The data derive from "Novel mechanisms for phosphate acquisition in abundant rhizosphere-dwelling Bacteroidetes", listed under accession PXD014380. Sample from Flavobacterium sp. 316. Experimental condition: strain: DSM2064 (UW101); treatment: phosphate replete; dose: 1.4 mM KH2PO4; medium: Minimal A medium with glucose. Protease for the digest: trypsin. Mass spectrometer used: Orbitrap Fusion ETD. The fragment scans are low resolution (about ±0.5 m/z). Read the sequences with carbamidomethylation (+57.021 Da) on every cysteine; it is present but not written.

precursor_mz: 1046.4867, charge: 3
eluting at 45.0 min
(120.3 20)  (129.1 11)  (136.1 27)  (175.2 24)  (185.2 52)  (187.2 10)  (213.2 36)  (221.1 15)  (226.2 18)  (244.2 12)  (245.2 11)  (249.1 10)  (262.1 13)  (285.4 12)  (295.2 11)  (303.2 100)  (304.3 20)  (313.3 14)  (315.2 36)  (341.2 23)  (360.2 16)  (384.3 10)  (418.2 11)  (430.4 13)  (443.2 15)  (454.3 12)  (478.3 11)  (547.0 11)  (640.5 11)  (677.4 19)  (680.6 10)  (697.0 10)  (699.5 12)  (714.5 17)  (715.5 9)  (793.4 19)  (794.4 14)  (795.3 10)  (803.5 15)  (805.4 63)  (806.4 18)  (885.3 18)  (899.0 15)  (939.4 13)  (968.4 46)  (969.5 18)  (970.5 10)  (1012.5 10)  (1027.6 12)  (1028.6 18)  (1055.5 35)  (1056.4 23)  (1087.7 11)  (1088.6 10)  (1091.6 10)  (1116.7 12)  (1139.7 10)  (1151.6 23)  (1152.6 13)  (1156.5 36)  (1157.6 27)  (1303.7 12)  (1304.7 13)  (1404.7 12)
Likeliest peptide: IVFYNRPM[Oxidation]NPENIETFTSYGACVDQR [99%]
PTMs: oxidation on M8
Molecular formula: C137H205N37O44S2
Monoisotopic mass: 3136.4383 Da
Matched intensity: 54%
Backbone bonds with an ion: 14 of 25
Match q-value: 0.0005
Fragment ions: 303.2 (y2), 805.4 (y7), 185.2 (a2), 968.4 (y8), 213.2 (b2), 1156.5 (y10), 1055.5 (y9), 1157.6 (y10 isotope), 136.1 (Imm-Y), 175.2 (y1), 1151.6 (b9), 1056.4 (y9 isotope), 120.3 (Imm-F), 793.4 (b6), 677.4 (y5), 969.5 (y8 isotope), 806.4 (y7 isotope), 360.2 (b3), 1152.6 (b9 isotope), 1303.7 (y11), 1404.7 (y12), 418.2 (y3)